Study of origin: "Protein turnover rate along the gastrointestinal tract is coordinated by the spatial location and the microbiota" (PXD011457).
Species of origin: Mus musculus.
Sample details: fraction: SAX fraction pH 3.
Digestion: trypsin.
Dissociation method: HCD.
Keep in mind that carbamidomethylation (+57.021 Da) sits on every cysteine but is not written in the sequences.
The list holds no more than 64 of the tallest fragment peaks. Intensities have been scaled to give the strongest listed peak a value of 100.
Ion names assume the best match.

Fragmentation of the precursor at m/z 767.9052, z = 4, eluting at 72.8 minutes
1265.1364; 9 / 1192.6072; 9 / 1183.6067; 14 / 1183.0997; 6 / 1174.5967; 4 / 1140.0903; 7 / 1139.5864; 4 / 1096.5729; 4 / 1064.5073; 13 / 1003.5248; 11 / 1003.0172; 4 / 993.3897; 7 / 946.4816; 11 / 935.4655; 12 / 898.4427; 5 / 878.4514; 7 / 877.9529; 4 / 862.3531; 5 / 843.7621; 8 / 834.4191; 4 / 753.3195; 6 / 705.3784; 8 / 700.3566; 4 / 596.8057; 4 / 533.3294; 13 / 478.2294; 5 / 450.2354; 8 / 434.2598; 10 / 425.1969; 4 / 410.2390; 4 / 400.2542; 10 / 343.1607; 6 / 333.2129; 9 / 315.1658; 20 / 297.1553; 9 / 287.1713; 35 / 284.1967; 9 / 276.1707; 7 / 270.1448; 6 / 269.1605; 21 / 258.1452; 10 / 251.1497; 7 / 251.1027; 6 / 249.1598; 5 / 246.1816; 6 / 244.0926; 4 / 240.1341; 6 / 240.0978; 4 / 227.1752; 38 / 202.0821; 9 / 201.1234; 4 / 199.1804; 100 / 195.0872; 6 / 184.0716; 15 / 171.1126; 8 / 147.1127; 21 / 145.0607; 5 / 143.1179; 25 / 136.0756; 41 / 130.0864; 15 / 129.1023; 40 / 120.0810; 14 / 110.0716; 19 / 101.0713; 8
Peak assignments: 110.0716 is immonium H, 120.0810 is immonium F, 129.1023 is y1-H2O, 130.0864 is y1-NH3, 136.0756 is immonium Y, 143.1179 is internal LG-CO, 145.0607 is internal GS, 147.1127 is y1, 171.1126 is internal LG, 184.0716 is internal GSG-H2O, 195.0872 is internal HG, 199.1804 is a2, 201.1234 is internal VT, 202.0821 is internal GSG, 227.1752 is b2, 240.1341 is internal KE-H2O, 246.1816 is y2, 251.1027 is internal YS, 251.1497 is internal LH, 258.1452 is internal KE, 276.1707 is internal FK, 284.1967 is b3, 315.1658 is internal LGSG, 333.2129 is y3, 410.2390 is b5-H2O, 425.1969 is internal HGMV, 434.2598 is y4, 533.3294 is y5, 596.8057 is y11++, 705.3784 is y7, 834.4191 is y8, 877.9529 is y16++, 878.4514 is y16++ isotope, 935.4655 is y9, 946.4816 is y17++, 1003.0172 is y18++, 1064.5073 is y10, 1139.5864 is y21++, 1140.0903 is y21++ isotope, 1174.5967 is y11-H2O, 1183.0997 is y22++, 1183.6067 is y22++ isotope, 1192.6072 is y11
Sequence: ILGSGIYSSSVLHGMVFKKETEGDVTSVK (prob. 0.99)
Modifications: none; Chemical formula: C136H222N34O44S; Calculated mass: 3067.5900 Da; Error: +0.6 ppm; Matched intensity: 76%; Cleavages seen: 17 of 28; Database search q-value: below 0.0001; Protein: T-complex protein 1 subunit theta (Cct8, P42932); Neutral mass: 3067.592 Da; Order taken from the database: S4-Y7, S9-V11, G14-K18, G23-D24